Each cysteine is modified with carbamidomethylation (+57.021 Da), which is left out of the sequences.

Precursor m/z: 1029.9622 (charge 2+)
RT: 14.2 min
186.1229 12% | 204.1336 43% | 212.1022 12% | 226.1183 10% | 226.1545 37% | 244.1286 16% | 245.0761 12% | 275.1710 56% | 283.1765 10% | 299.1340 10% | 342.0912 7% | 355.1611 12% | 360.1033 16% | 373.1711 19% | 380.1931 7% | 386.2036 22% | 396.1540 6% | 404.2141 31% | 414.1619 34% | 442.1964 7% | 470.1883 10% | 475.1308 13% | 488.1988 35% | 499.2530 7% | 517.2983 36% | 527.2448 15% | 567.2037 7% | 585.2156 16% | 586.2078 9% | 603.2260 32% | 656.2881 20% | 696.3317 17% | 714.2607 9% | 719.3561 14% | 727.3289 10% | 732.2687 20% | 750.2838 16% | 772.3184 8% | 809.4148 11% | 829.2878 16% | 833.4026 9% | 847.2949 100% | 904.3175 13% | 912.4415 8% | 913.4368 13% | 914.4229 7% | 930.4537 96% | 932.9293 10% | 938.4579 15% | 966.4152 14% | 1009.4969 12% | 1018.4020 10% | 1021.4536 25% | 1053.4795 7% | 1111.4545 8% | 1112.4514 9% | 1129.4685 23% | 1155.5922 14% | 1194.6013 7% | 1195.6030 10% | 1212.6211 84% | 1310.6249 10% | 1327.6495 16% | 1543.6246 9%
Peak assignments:
y2	204.13
y3	275.17
y4	404.21
y5	517.30
y7	719.36
y8	833.40
y9	930.45
y11	1155.59
y12	1212.62
y13	1327.65
b2	244.13
b3	373.17
b4	488.20
b5	603.23
b6	732.27
b7	847.29
b8	904.32
b10	1129.47
y2-H2O	186.12
y4-H2O	386.20
y9-H2O	912.44
y12-H2O	1194.60
y12-NH3	1195.60
y13-NH3	1310.62
b2-H2O	226.12
b3-H2O	355.16
b4-H2O	470.19
b5-H2O	585.22
b6-H2O	714.26
b7-H2O	829.29
b10-H2O	1111.45
precursor-NH3++	1021.45
int PN	212.10
int PK	226.15
int DE	245.08
int GPK	283.18
int PNS	299.13
int DED-H2O	342.09
int DED	360.10
int PNSD	414.16
int DEDD	475.13
int PNSDL	527.24
int PNSDLE	656.29
b10-H2O M+1	1112.45
Peptide call: KDEDDEN[Deamidated]GPKPNSDLEAGK, near certain, 99%
Mods: deamidation on N7
Formula: C83H131N23O38
Precursor error: +3.5 ppm
Bonds covered: 14 of 18
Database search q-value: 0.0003
From protein: Sodium channel protein type 2 subunit alpha (Scn2a, B1AWN6)
Position in protein: 42-60
Species: Mus musculus

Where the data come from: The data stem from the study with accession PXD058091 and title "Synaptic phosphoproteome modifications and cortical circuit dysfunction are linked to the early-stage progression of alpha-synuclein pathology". The sample originates from Mus musculus. Recorded for this sample: strain: C57; material: sensorimotor cortex homogenate; treatment: alpha-synuclein preformed fibrils; time: 3 months post-injection; extract: phosphopeptide enrichment (PolyMAC). Peptides were generated by digestion with trypsin. Acquisition details: instrument Orbitrap Fusion Lumos, fragmentation HCD.